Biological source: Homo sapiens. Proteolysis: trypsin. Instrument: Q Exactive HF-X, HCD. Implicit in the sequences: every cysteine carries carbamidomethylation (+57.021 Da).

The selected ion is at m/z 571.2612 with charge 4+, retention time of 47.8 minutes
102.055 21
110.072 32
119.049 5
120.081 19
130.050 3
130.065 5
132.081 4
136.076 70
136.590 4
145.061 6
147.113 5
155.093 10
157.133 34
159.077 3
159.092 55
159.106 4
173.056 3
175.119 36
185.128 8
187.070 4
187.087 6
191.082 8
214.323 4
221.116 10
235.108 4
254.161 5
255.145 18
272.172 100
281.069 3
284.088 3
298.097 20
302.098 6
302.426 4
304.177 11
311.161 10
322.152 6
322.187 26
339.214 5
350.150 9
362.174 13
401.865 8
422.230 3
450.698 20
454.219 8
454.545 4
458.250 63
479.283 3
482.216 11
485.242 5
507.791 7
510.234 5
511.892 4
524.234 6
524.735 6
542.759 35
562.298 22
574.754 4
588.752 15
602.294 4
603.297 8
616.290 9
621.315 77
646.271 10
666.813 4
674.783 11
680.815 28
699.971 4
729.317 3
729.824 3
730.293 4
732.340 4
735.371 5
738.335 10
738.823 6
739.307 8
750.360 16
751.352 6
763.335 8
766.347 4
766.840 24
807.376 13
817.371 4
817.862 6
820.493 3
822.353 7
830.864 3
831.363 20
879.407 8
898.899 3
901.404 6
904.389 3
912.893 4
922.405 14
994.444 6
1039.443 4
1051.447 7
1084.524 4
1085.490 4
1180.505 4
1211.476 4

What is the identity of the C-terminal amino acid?
The residue is arginine (R).

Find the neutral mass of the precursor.
Result 2281.016 Da; calc: (m/z − 1.00728) × 4.

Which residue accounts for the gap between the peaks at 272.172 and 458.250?
A gap of 186.078 fits tryptophan (W), residue mass 186.079.

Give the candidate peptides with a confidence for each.
AIHCPRPHDFEN[Deamidated]GEYWPR (confidence 99%)

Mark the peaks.
y1 175.119
y2 272.172
y2²⁺ 136.590
y3 458.250
y4 621.315
y4²⁺ 311.161
y5 750.360
y6 807.376
y7 922.405
y8 1051.447
y16³⁺ 699.971
b2 185.128
b3 322.187
b4 482.216
b6 735.371
b8²⁺ 485.242
b9²⁺ 542.759
b9³⁺ 362.174
b10²⁺ 616.290
b11²⁺ 680.815
b12²⁺ 738.335
b13²⁺ 766.840
b14²⁺ 831.363
b15²⁺ 912.893
y2-H2O 254.161
y2-NH3 255.145
y3-NH3²⁺ 221.116
y5-H2O 732.340
y7-H2O 904.389
y9-H2O 1180.505
b3-H2O 304.177
b12-H2O²⁺ 729.317
b14-H2O²⁺ 822.353
a2 157.133
a4 454.219
int. N[Deamidated]G-CO 145.061
int. GE-CO 159.077
int. N[Deamidated]G 173.056
int. GE 187.070
int. EN[Deamidated]G-H2O 284.088
int. HC 298.097
int. EN[Deamidated]G 302.098
int. YW-CO 322.152
int. YW 350.150
int. PRPHD 603.297
immonium E 102.055
immonium H 110.072
immonium F 120.081
immonium Y 136.076
immonium W 159.092
b12-H2O²⁺+i 729.824

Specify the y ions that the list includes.
y1, y2, y3, y4, y5, y6, y7, y8 and y16.

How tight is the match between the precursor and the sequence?
Computed m/z 571.2604, giving +1.5 ppm error.

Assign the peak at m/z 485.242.
The peak at m/z 485.242 is b8²⁺: the first 8 residues (AIHCPRPH), charge 2+.

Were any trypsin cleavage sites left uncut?
Count: 0.